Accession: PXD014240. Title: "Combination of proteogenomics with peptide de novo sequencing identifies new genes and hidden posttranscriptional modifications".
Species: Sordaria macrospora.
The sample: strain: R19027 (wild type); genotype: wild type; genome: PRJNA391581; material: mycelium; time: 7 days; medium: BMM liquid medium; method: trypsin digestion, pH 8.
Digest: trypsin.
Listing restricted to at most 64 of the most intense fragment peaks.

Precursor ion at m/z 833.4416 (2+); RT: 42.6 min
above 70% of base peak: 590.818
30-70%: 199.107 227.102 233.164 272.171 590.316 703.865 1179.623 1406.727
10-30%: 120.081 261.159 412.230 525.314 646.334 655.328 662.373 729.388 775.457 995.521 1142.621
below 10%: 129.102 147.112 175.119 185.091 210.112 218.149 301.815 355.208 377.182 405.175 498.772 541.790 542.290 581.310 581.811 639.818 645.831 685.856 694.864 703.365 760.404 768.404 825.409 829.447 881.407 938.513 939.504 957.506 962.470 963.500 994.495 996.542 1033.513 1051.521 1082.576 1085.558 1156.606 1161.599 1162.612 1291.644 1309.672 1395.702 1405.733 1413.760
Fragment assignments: 147.11 -> y1 | 218.15 -> y2 | 355.21 -> y3 | 412.23 -> y4 | 525.31 -> y5 | 662.37 -> y6 | 775.46 -> y7 | 938.51 -> y8 | 1082.58 -> y10 | 541.79 -> y10 2+ | 1179.62 -> y11 | 590.32 -> y11 2+ | 1405.73 -> y13 | 703.37 -> y13 2+ | 261.16 -> b2 | 129.10 -> y1-H2O | 581.31 -> y11-H2O 2+ | 1291.64 -> y12-NH3 | 645.83 -> y12-H2O 2+ | 233.16 -> a2 | 405.18 -> internal PSGY | 120.08 -> F immonium
Hits:
1. FLPEPSGYLHIGHAK | 99%
PTMs: none
Elemental formula: C79H116N20O20
Backbone bonds with an ion: 11 of 14
Protein match: glutamate--tRNA ligase (SMACR_05130, A0A8S8ZMM9)
Location: 125-139
Neutral mass: 1664.869 Da
Residues the ladder does not order: F1-L2, P3-E4, S6-G7